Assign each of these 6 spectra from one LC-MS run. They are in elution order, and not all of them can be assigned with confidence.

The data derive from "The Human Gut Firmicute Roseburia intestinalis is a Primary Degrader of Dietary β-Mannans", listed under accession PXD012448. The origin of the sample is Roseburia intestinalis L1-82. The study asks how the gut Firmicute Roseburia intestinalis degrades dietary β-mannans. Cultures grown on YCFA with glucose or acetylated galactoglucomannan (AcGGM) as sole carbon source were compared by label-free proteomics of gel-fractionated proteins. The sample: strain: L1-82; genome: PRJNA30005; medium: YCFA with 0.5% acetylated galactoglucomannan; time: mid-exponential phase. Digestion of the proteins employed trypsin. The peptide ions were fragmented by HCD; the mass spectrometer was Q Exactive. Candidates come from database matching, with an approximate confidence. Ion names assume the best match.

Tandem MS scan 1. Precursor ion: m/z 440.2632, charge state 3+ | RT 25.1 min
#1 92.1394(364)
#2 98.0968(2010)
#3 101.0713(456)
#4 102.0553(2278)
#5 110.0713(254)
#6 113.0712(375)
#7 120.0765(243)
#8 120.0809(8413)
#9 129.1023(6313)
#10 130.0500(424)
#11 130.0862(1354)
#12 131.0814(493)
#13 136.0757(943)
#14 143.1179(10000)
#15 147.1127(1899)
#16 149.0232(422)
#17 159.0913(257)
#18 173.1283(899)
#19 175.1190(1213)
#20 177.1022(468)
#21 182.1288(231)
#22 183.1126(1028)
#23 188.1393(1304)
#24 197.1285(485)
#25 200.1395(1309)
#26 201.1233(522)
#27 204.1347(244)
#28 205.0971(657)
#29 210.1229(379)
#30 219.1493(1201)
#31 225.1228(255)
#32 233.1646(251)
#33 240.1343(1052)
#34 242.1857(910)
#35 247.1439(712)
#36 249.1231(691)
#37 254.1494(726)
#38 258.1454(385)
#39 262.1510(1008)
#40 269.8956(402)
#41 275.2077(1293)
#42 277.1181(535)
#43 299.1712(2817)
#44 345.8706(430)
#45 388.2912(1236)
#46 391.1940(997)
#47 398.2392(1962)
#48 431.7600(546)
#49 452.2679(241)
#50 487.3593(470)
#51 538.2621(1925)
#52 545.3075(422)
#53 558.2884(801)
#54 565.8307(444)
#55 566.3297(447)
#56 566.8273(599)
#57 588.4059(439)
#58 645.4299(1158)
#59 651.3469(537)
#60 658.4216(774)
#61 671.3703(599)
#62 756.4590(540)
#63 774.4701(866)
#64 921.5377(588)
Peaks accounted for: immonium Q (101.0713); immonium E (102.0553); immonium F (120.0809); y1-H2O (129.1023); y1-NH3 (130.0862); a1 (143.1179); y1 (147.1127); internal-TV-CO (173.1283); internal-TV-H2O (183.1126); internal-TV (201.1233); internal-VF-CO (219.1493); internal-GTV-H2O (240.1343); internal-LK (242.1857); internal-VF (247.1439); internal-FE-CO (249.1231); internal-GTV (258.1454); y2 (275.2077); internal-FE (277.1181); b2 (299.1712); y3 (388.2912); b3 (398.2392); y8-H2O²⁺ (452.2679); y4 (487.3593); b4 (545.3075); y10-H2O²⁺ (565.8307); y10-H2O²⁺ iso1 (566.3297); y10-H2O²⁺ iso2 (566.8273); y5 (588.4059); y6 (645.4299); y7-H2O (756.4590); y7 (774.4701); y8 (921.5377)
Leading candidate: [+57.0215]-IQVFEGTVLKK
P(correct): 0.75
Lower-ranked matches: none found
Precursor neutral mass: 1317.768 Da

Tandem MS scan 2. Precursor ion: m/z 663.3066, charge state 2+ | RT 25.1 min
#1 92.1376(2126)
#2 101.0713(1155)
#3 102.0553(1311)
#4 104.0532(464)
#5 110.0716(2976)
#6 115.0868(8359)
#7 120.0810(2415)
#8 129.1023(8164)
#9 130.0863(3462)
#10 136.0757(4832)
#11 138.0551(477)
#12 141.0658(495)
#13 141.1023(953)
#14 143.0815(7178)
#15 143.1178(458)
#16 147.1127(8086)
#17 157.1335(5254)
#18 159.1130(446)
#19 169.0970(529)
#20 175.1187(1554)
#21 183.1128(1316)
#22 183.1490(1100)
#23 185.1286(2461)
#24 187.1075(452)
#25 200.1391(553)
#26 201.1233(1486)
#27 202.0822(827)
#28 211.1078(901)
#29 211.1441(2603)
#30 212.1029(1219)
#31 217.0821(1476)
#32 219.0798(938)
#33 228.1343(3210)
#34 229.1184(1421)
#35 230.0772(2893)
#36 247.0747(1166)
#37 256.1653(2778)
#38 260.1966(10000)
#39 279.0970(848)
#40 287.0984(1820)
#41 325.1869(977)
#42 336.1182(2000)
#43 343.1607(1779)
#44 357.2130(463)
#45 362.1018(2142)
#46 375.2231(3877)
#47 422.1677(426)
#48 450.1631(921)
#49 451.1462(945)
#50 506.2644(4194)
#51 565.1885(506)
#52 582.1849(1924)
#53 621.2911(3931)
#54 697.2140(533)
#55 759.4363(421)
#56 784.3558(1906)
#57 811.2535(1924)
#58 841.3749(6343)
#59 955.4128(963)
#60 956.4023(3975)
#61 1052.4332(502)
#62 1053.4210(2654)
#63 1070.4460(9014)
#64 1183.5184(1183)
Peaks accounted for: immonium M (104.0532); a2 (115.0868); y1-H2O (129.1023); y1-NH3 (130.0863); immonium Y (136.0757); b2 (143.0815); y1 (147.1127); internal-AI-CO (157.1335); internal-AI (185.1286); internal-IN-CO (200.1391); internal-DI-CO (201.1233); internal-NN[+0.9840]-CO (202.0822); internal-DM-CO (219.0798); internal-IN (228.1343); internal-DI (229.1184); internal-NN[+0.9840] (230.0772); internal-DM (247.0747); b3 (256.1653); y2 (260.1966); internal-YD (279.0970); internal-NN[+0.9840]G (287.0984); internal-N[+0.9840]GY (336.1182); internal-INN[+0.9840] (343.1607); y3-H2O (357.2130); internal-DMD (362.1018); y3 (375.2231); internal-NN[+0.9840]GY (450.1631); internal-N[+0.9840]GYD (451.1462); y4 (506.2644); y5 (621.2911); y6 (784.3558); y7 (841.3749); y8 (956.4023); y9-H2O (1052.4332); y9-NH3 (1053.4210); y9 (1070.4460); y10 (1183.5184)
Leading candidate: AAINN[+0.9840]GYDMDIK
P(correct): 0.98
Lower-ranked matches: none found
PTMs: deamidation on N5 | Molecular formula: C56H88N14O21S | Matched intensity: 79% | Protein match: short-chain-enoyl-CoA hydratase (crt, C7G753) | Protein positions: 219-230 | Taxon: Roseburia intestinalis | Precursor neutral mass: 1324.599 Da

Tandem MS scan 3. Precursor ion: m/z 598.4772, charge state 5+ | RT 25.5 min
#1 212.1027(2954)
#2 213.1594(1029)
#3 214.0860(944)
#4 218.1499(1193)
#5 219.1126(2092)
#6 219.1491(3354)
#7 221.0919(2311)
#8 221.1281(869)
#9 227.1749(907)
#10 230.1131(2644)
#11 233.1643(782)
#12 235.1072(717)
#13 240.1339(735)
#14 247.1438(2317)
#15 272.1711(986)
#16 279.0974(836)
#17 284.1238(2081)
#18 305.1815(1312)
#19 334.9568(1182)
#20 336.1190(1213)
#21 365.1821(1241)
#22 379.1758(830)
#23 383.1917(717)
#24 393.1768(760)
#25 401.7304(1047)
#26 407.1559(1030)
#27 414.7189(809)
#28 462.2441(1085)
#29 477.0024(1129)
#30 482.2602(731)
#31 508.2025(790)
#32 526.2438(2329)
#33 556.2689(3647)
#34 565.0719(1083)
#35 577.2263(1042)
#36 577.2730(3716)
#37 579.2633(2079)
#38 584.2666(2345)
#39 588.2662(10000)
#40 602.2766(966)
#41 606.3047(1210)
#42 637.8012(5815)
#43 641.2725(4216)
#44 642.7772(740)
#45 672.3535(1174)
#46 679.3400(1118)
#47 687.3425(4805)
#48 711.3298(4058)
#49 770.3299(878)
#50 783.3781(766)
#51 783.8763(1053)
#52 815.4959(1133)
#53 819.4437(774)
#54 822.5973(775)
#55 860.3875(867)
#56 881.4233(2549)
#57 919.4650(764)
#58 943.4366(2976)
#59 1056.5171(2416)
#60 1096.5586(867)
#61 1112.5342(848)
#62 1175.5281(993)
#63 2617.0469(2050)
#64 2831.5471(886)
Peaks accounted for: b3-H2O (212.1027); y2 (218.1499); b3 (230.1131); y3 (305.1815); internal-GYD (336.1190); a4 (365.1821); b4 (393.1768); internal-AGYD (407.1559); b5 (508.2025); y11-CH4SO²⁺ (556.2689); b6-H2O (577.2263); y11-H2O²⁺ (579.2633); y11²⁺ (588.2662); y12²⁺ (637.8012); y13-CH4SO²⁺ (679.3400); y7 (687.3425); y13²⁺ (711.3298); y9 (881.4233); y11 (1175.5281)
Leading candidate: TAGYDSLDAAKEDGTAFVFM[+15.9949]GHGTSHSAK isolated at M+1
P(correct): 0.90
Lower-ranked matches: none found
PTMs: oxidation on M20 | Molecular formula: C128H191N35O46S | Matched intensity: 44% | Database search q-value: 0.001 | Protein match: Cobalt chelatase (CbiK) (cbiK, C7GBL6) | Protein positions: 283-311 | Taxon: Roseburia intestinalis | Precursor neutral mass: 2987.350 Da (M+1 peak)

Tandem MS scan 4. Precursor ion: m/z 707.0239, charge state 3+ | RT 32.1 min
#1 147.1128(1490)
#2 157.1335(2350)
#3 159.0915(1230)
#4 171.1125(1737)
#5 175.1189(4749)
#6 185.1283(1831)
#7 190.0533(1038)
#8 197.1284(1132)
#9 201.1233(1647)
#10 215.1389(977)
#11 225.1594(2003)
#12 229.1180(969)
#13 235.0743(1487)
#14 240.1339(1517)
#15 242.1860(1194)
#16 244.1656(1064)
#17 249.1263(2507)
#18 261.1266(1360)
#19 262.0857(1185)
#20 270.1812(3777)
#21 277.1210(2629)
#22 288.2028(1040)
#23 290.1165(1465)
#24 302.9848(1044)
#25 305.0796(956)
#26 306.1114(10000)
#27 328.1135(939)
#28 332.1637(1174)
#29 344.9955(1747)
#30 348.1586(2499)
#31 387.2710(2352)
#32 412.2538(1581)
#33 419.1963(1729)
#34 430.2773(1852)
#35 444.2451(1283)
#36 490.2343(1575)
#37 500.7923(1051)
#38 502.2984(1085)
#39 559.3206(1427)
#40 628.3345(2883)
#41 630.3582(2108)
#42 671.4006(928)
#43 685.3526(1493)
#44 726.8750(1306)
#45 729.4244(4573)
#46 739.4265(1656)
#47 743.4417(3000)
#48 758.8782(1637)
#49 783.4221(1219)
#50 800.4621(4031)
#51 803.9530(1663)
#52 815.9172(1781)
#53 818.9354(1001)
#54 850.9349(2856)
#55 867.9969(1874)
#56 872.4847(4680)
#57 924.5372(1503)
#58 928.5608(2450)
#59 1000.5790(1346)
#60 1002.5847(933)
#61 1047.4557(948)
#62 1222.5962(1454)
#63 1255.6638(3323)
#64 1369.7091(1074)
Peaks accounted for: y1 (175.1189); y2 (288.2028); b3 (306.1114); internal-PDD (328.1135); internal-AIM[+15.9949] (332.1637); internal-AM[+31.9898]L (348.1586); b4 (419.1963); y4 (430.2773); b5 (490.2343); y5 (559.3206); y12²⁺ (628.3345); y13²⁺ (685.3526); y14-CH4SO²⁺ (726.8750); y7 (729.4244); y14²⁺ (758.8782); y8 (800.4621); y16-CH4SO²⁺ (818.9354); y16²⁺ (850.9349); y9 (928.5608); y12 (1255.6638); y13 (1369.7091)
Leading candidate: AAM[+31.9898]LAIM[+15.9949]NPDDKAGLEAALR
P(correct): 0.90
Lower-ranked matches: none found
PTMs: dioxidation on M3 and oxidation on M7 | Molecular formula: C88H151N25O31S2 | Matched intensity: 43% | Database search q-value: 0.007 | Protein match: Electron transfer flavoprotein small subunit (carD, C7G574) | Protein positions: 28-47 | Taxon: Roseburia intestinalis | Precursor neutral mass: 2118.050 Da

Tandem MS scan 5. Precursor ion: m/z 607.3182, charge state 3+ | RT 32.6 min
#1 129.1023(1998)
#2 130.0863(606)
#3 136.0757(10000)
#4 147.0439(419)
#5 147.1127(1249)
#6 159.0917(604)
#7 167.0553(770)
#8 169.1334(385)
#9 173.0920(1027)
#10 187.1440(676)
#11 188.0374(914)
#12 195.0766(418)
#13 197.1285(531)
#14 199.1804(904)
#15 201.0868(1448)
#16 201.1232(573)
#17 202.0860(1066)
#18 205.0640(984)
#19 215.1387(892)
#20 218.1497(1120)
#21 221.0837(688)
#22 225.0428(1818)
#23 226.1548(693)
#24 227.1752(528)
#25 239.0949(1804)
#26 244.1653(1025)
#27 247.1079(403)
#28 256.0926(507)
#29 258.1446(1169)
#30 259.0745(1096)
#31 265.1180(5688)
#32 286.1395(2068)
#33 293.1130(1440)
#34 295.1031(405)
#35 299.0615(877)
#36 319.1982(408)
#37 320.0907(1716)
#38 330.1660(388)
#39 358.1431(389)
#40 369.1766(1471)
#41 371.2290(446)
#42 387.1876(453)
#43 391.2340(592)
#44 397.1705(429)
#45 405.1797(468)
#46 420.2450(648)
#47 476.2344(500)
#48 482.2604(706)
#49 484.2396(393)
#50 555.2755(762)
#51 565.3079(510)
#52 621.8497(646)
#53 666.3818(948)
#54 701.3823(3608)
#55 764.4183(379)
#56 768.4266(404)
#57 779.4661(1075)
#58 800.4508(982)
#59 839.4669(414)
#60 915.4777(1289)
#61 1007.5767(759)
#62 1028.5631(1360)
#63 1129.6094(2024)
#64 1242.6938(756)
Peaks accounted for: y1-H2O (129.1023); y1-NH3 (130.0863); immonium Y (136.0757); y1 (147.1127); internal-VP-CO (169.1334); internal-EA-CO (173.0920); internal-LT-CO (187.1440); internal-VP (197.1285); internal-IL-CO (199.1804); internal-EA (201.0868); y2-NH3 (201.1232); internal-LT (215.1387); y2 (218.1497); internal-PK (226.1548); internal-IL (227.1752); internal-KE (258.1446); a2 (265.1180); internal-N[+0.9840]GI (286.1395); b2 (293.1130); y3-NH3 (330.1660); internal-KEE-H2O (369.1766); internal-KEE (387.1876); y4 (476.2344); internal-PKEE (484.2396); internal-PKEEA (555.2755); y10²⁺ (565.3079); y11²⁺ (621.8497); y6 (701.3823); y14²⁺ (764.4183); y7 (800.4508); y8 (915.4777); y9 (1028.5631); y10 (1129.6094); y11 (1242.6938)
Leading candidate: YEN[+0.9840]GILTLDVPKEEAK
P(correct): 0.90
Lower-ranked matches: none found
PTMs: deamidation on N3 | Molecular formula: C81H130N18O29 | Matched intensity: 68% | Protein match: Acid shock protein (RIL182_00862, C7GDW1) | Protein positions: 121-136 | Taxon: Roseburia intestinalis | Precursor neutral mass: 1818.933 Da

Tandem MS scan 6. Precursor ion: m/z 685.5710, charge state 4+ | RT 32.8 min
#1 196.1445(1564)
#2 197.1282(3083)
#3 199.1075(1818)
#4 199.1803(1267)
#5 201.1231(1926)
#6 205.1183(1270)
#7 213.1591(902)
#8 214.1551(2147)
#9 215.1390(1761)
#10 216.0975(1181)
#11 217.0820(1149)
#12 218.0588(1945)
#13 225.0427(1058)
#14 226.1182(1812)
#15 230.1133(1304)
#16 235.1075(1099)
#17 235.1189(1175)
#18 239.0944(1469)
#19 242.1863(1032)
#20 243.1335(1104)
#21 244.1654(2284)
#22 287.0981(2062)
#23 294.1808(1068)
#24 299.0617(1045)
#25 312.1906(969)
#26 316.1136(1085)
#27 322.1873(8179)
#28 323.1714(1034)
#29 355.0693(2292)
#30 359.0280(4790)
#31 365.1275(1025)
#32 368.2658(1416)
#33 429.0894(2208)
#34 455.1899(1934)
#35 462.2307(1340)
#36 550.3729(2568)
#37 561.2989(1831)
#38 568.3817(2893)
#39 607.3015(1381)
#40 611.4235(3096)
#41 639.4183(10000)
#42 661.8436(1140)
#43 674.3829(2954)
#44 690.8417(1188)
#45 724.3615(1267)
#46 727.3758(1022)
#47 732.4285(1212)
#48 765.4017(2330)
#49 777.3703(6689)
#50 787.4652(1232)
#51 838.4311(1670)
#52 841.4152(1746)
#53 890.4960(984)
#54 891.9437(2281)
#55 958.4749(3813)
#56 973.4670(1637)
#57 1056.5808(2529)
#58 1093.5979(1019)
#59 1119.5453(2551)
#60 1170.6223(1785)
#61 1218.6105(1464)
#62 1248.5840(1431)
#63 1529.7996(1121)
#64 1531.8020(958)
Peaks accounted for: b2 (218.0588); b3 (365.1275); y9²⁺ (607.3015); y12²⁺ (777.3703); y13²⁺ (841.4152); y14²⁺ (891.9437); y15²⁺ (973.4670)
Leading candidate: C[+57.0215]GFDAELYTKPQDYETFRDQVR isolated at M+1
P(correct): 0.90
Lower-ranked matches: none found
PTMs: carbamidomethylation on C1 | Molecular formula: C120H176N32O40S | Matched intensity: 13% | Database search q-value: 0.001 | Protein match: Peptidase C39-like domain-containing protein (RIL182_01041, C7G6M4) | Protein positions: 184-205 | Taxon: Roseburia intestinalis | Precursor neutral mass: 2738.255 Da (M+1 peak)